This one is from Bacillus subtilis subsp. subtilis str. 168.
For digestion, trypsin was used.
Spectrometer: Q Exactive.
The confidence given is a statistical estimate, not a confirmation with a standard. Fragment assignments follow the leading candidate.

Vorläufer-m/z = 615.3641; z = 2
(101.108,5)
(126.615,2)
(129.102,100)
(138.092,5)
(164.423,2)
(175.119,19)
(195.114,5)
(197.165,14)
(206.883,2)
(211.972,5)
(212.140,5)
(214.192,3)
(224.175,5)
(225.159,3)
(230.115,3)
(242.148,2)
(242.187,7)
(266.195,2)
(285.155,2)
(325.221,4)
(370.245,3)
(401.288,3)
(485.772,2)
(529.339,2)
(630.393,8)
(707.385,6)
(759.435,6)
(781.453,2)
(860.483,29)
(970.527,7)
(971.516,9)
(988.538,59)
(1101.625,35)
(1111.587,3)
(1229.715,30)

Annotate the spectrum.
175.119	y1 +R
401.288	y3 +LL
630.393	y5 +TQ
759.435	y6 +E
860.483	y7 +T
988.538	y8 +Q
1101.625	y9 +I
242.187	b2 +KI
370.245	b3 +Q
970.527	y8-H2O
971.516	y8-NH3
485.772	y8-H2O^2
224.175	b2-H2O
225.159	b2-NH3
101.108	a1
214.192	a2
1229.715	prec
230.115	int QT
242.148	int IQ

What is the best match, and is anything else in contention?
* KIQTETQLLR - secure